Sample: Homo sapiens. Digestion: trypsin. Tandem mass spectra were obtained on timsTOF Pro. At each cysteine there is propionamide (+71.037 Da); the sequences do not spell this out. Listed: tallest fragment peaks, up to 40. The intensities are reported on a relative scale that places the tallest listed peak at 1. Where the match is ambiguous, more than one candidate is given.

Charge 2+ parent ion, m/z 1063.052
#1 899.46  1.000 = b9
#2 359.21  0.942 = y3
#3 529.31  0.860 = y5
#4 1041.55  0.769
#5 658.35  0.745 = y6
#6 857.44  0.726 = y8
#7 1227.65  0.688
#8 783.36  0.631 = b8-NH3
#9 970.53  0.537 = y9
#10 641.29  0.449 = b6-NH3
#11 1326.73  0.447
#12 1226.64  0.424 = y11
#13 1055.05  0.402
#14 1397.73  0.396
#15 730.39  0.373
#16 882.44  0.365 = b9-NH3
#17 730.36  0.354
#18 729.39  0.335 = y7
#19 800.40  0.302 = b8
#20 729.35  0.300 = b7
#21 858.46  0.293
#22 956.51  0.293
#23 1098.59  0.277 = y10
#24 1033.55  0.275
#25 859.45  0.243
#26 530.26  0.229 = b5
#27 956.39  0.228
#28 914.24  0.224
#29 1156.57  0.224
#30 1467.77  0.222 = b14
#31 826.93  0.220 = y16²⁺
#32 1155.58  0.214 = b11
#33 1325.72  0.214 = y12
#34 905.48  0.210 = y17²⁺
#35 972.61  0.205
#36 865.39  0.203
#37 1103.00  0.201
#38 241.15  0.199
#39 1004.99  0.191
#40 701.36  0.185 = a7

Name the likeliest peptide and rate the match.
DVTR[Deamidated]GQAAVQQLQAEGLSPR - fairly high

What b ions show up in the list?
b5, b7, b8, b9, b11 and b14.